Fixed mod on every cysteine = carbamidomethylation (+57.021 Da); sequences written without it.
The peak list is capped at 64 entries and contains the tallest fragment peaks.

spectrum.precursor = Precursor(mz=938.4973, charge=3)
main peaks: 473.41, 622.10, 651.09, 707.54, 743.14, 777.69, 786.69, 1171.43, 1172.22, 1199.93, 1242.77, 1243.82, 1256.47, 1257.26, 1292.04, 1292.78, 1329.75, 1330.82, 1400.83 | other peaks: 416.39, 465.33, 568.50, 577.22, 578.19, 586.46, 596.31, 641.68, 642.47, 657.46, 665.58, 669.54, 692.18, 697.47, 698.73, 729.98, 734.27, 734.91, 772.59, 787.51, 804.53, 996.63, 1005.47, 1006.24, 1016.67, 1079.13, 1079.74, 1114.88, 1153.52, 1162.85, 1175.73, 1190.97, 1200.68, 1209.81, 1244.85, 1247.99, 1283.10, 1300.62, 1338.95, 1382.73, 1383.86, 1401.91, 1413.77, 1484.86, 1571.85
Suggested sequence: ARNDANPETLAFIASPEIVM(+15.99)ALGLAGR 99%
Formula: C122H201N35O39S | Theoretical neutral mass: 2812.4542 Da | Precursor error: +5.6 ppm | Explained intensity: 71% | Cleavages seen: 13 of 26 | Residues whose order the peaks leave open: A1-A11, P16-E17, I18-V19, G26-R27
Matched peaks:
| m/z | ion |
|---|---|
| 416.39 | y(4)+ |
| 473.41 | y(5)+ +G |
| 586.46 | y(6)+ +L |
| 657.46 | y(7)+ +A |
| 804.53 | y(8)+ +M(+15.99) |
| 1016.67 | y(10)+ +IV |
| 1242.77 | y(12)+ +PE |
| 622.10 | y(12)++ |
| 1329.75 | y(13)+ +S |
| 665.58 | y(13)++ |
| 1400.83 | y(14)+ +A |
| 1153.52 | b(11)+ |
| 1300.62 | b(12)+ +F |
| 651.09 | b(12)++ |
| 1413.77 | b(13)+ +I |
| 707.54 | b(13)++ |
| 1484.86 | b(14)+ +A |
| 743.14 | b(14)++ |
| 1571.85 | b(15)+ +S |
| 786.69 | b(15)++ |
| 1005.47 | b(19)++ |
| 1079.13 | b(20)++ +M(+15.99) |
| 1114.88 | b(21)++ +A |
| 1171.43 | b(22)++ +L |
| 1199.93 | b(23)++ +G |
| 1256.47 | b(24)++ +L |
| 1292.04 | b(25)++ +A |
| 777.69 | b(15)-H2O++ |
| 996.63 | b(19)-H2O++ |
| 1190.97 | b(23)-H2O++ |
| 568.50 | y(6)-H2O+ or b(11)-H2O++ |
| 1243.82 | y(12)+ 13C |
| 1330.82 | y(13)+ 13C |
| 1401.91 | y(14)+ 13C |

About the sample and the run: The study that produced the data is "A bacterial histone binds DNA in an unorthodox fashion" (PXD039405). Experimental condition: organism: Bdellovibrio bacteriovorus; material: cells; extract: sucrose gradient top fraction (soluble cytosolic proteins); method: LTQ Orbitrap Velos, CID, 120 min stepped gradient. Digestion: trypsin. The peptide ions were fragmented by CID. Fragment m/z values are accurate only to about 0.5.